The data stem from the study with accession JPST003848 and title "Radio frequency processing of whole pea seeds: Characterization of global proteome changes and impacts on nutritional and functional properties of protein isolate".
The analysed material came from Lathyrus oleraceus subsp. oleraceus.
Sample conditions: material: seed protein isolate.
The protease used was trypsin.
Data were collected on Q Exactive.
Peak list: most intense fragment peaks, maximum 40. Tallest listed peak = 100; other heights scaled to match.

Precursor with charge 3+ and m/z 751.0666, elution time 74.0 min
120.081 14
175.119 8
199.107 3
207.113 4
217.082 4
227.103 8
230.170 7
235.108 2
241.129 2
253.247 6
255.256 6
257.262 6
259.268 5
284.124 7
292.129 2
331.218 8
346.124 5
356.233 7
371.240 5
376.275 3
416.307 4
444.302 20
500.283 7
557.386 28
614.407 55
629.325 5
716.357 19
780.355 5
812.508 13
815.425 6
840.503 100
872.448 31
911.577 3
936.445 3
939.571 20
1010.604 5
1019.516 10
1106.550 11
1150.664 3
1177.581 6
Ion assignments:
* 175.119 = y1+ +R
* 780.355 = y6+
* 936.445 = y8+ +GV
* 331.218 = b1+ +[TMT6plex]-T
* 444.302 = b2+ +I
* 557.386 = b3+ +L
* 614.407 = b4+ +G
* 840.503 = b6+ +PE
* 939.571 = b7+ +V
* 1010.604 = b8+ +A
* 371.240 = y3-CH4SO+
* 500.283 = y4-CH4SO+
* 629.325 = y5-CH4SO+
* 716.357 = y6-CH4SO+
* 815.425 = y7-CH4SO+
* 872.448 = y8-CH4SO+
* 1019.516 = y9-CH4SO+
* 1106.550 = y10-CH4SO+
* 1177.581 = y11-CH4SO+
* 1150.664 = b10-H2O+
* 416.307 = a2+
* 812.508 = a6+
* 911.577 = a7+
* 199.107 = int(PE-CO)
* 207.113 = int(SF-CO)
* 217.082 = int(SE)
* 227.103 = int(PE)
* 235.108 = int(SF)
* 284.124 = int(GPE)
* 292.129 = int(SFG)
* 346.124 = int(SEE)
* 120.081 = F immonium
* 230.170 = tag ion
Sequence: [TMT6plex]-TILGPEVAASFGVSEEIM[Oxidation]R
Probability correct: 0.99
Elemental formula: C96[13C]4H164N23[15N]O32S
Calculated mass: 2250.1769 Da
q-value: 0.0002
Organism: Pisum sativum
Observed mass: 2250.178 Da
Order not shown by the fragments: P5-E6, A9-F11, G12-V13, S14-M18